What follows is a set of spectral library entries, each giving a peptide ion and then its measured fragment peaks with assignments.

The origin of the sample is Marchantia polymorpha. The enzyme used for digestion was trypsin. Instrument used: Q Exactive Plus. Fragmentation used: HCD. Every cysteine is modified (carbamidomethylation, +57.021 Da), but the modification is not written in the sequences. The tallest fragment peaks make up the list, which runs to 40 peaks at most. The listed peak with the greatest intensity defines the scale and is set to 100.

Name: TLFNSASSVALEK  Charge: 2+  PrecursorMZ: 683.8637
102.06   9% immonium E
110.07   17%
120.08   49% immonium F
129.10   25% y1-H2O
130.06   9%
130.09   14% y1-NH3
136.08   79%
143.12   9% VA-CO internal
147.11   18% y1
171.11   9% VA internal
175.12   24%
187.14   100% a2
200.10   8%
215.14   65% b2
228.10   12%
249.16   52%
262.12   14% FN internal
277.15   17%
288.20   32%
334.17   23%
359.03   7%
389.24   8% y3
460.28   15% y4
616.33   9%
632.33   11%
646.37   10% y6
703.37   14%
733.41   20% y7
804.45   14% y8
830.47   22%
832.41   13%
891.48   30% y9
919.45   36%
959.52   19%
1005.52   29% y10
1006.51   10%
1089.55   41%
1122.57   9%
1135.54   8%
1152.59   40% y11
Confidence in the match: 99%

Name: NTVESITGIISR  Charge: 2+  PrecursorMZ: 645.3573
120.08   5%
129.10   7%
136.08   99%
143.08   6%
147.11   11%
169.13   83%
171.08   8%
175.12   6% y1
188.10   18% a2
197.13   45%
198.09   16% b2-H2O
201.12   7%
216.10   30% b2
237.12   8%
249.16   100%
262.15   5% y2
269.16   6%
277.15   21%
297.15   17% b3-H2O
310.18   6%
315.16   9% b3
344.20   6%
375.24   7% y3
411.22   12%
473.24   5%
506.75   81%
540.27   10%
545.34   16% y5
602.28   9%
669.30   12%
685.32   6%
703.32   8%
759.47   10% y7
816.38   93%
846.50   37% y8
848.39   5%
915.44   31%
975.54   60% y9
1012.49   71%
1074.61   30% y10
Confidence in the match: 99%

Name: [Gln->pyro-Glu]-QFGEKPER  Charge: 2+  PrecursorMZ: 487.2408
102.06   21% immonium E
104.05   6%
110.07   11%
112.09   5% immonium R-NH3
120.08   16% immonium F
129.10   90%
130.09   6%
136.08   34%
143.12   5%
147.11   8%
158.09   4% y1-NH3
159.08   4% GE-CO internal
175.12   45% y1
181.10   5%
187.07   20% GE internal
207.11   5%
231.11   18% a2
232.14   16%
240.13   10%
259.11   13% b2
265.16   11% y4++
297.15   6%
304.16   5% y2
338.18   10%
347.17   5%
358.19   16% y6++
401.21   100% y3
419.18   5%
421.18   6%
455.70   10%
470.30   7%
478.23   16% precursor-H2O++
510.23   5%
529.31   31% y4
658.35   5% y5
673.28   4%
715.37   11% y6
730.31   10%
827.36   6%
841.35   6%
Confidence in the match: 99%

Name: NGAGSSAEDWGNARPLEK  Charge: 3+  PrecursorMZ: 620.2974
101.07   15%
120.08   19%
129.10   100% y1-H2O
130.09   14% y1-NH3
136.08   10%
144.08   14% a2
147.11   29% y1
172.07   40% b2
183.11   26%
200.14   15%
226.08   14% b3-NH3
229.10   17%
243.11   21% b3
357.19   12%
405.21   12%
486.29   11% y4
504.26   11%
518.76   15%
535.79   16% y9++
563.25   9%
588.30   24%
592.61   9%
593.30   11% y10++
611.79   11%
614.28   9% precursor-H2O+++
657.82   14% y11++
693.34   16% y12++
709.36   76%
736.86   17% y13++
771.38   10%
780.38   12% y14++
808.43   15%
808.88   33% y15++
835.38   25%
844.41   10% y16++
877.90   9%
884.49   22% y8
1070.57   15% y9
1111.49   15%
1185.59   11% y10
Confidence in the match: 90%